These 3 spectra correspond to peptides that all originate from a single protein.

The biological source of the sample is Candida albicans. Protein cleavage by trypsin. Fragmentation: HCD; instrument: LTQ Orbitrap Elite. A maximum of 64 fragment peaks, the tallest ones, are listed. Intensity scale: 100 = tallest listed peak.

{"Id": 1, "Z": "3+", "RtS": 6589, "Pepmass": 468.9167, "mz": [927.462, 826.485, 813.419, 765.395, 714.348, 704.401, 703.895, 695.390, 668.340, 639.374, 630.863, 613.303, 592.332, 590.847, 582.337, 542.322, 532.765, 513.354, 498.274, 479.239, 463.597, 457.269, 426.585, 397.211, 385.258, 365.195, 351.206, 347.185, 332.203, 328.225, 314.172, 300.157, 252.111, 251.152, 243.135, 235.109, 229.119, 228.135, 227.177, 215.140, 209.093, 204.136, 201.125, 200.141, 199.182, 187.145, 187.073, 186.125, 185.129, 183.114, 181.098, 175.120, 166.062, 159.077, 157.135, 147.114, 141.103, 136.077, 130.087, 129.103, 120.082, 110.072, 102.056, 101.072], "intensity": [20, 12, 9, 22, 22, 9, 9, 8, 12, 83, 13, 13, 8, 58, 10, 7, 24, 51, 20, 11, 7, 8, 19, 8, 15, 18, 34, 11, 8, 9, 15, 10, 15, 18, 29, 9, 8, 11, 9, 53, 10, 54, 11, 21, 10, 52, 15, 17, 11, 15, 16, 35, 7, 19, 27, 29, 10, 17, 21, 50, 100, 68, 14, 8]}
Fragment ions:
110.072  imm. H
120.082  imm. F
129.103  y1-H2O
130.087  y1-NH3
147.114  y1
186.125  y2-H2O
200.141  a2
204.136  y2
228.135  b2
351.206  y3
365.195  internal-NLH
479.239  internal-NLHN
498.274  y4
532.765  y9^2
613.303  y5
714.348  y6
813.419  y7
927.462  y8
Suggested sequence: INLHNVTDFFGK
Match probability: 99%

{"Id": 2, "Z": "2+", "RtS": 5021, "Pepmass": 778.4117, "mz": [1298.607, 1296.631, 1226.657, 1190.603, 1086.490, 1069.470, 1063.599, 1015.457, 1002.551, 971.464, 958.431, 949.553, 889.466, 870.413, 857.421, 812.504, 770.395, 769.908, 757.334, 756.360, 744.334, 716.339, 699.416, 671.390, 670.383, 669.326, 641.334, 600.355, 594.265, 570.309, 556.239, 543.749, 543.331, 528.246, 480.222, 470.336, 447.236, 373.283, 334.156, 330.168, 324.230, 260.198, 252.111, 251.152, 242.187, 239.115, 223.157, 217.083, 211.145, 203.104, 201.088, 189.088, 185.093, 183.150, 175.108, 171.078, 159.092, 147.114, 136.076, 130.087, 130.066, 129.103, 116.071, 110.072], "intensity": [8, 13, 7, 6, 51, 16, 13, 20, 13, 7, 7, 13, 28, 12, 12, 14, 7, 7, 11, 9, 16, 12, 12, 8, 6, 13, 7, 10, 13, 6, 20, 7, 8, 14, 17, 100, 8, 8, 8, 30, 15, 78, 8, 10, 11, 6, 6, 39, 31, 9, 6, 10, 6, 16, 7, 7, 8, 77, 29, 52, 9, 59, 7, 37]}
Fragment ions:
110.072  imm. H
129.103  y1-H2O
130.087  y1-NH3
136.076  imm. Y
147.114  y1
183.150  internal-PL-CO
189.088  a2
211.145  internal-PL
217.083  b2
223.157  internal-HL-CO
242.187  y2-H2O
251.152  internal-HL
252.111  internal-NH
260.198  y2
324.230  internal-PLL
330.168  b3
373.283  y3
470.336  y4
480.222  internal-HLND
543.749  b9^2
670.383  y11^2
716.339  a6
744.334  b6
769.908  parent-NH3^2
857.421  b7
949.553  y8
971.464  b8
1063.599  y9
1069.470  b9-NH3
1086.490  b9
1226.657  y10
1296.631  b11
Suggested sequence: TDLYNHLNDPLLK
Match probability: 99%

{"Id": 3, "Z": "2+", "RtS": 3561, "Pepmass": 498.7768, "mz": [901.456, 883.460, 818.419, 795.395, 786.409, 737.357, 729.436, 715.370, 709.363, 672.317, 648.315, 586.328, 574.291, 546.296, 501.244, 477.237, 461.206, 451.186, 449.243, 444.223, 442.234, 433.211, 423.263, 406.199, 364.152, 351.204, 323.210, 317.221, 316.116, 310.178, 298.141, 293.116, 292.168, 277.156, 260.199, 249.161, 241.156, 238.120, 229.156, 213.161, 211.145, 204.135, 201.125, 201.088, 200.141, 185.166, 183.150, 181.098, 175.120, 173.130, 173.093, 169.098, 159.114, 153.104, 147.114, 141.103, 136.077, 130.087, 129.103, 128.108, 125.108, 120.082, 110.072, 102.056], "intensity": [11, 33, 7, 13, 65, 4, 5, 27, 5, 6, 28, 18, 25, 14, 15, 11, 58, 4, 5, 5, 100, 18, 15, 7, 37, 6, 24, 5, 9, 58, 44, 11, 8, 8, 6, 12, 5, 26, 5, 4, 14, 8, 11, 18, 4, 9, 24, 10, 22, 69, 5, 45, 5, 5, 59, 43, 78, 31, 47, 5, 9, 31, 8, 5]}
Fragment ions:
102.056  imm. E
129.103  y1-H2O
130.087  y1-NH3
136.077  imm. Y
141.103  internal-PA-CO
147.114  y1
169.098  internal-PA
173.093  internal-AE-CO
183.150  a2
201.088  internal-AE
211.145  b2
249.161  internal-YI-CO
277.156  internal-YI
292.168  y2-H2O
293.116  internal-EY
298.141  internal-PAE
310.178  y2
364.152  internal-AEY
406.199  internal-EYI
423.263  y3
442.234  y7^2
461.206  internal-PAEY
477.237  internal-AEYI
546.296  a5
574.291  b5
586.328  y4
715.370  y5
737.357  internal-PAEYIY
786.409  y6
883.460  y7
Suggested sequence: LPAEYIYK
Match probability: 99%

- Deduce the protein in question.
  Mitochondrial aspartate-glutamate transporter AGC1 (AGC1, Q5AL11).

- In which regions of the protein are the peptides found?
  INLHNVTDFFGK (196-207), TDLYNHLNDPLLK (251-263), LPAEYIYK (694-701).

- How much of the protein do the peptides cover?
  5% (33 of 731 residues).